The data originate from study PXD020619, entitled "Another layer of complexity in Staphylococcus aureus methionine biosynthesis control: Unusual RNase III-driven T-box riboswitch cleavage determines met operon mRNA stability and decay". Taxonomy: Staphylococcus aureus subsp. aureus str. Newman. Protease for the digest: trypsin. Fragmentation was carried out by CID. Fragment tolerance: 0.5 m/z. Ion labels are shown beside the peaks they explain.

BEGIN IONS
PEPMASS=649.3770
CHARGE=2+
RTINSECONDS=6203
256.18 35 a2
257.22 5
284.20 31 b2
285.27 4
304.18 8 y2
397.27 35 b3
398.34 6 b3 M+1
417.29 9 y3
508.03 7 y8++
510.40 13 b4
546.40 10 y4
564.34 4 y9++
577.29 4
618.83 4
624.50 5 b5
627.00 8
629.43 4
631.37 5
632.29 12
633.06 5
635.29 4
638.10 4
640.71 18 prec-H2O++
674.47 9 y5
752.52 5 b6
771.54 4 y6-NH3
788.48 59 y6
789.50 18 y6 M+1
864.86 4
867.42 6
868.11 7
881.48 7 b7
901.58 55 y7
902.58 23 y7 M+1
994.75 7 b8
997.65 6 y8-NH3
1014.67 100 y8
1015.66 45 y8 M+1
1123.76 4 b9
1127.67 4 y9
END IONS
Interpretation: [+57.0215]-LLLLNQELER [0.85] or another sequence or form [0.15]
Modifications: carbamidomethylation on the N-terminus | Precursor error: -0.5 ppm | Residues the ladder does not order: none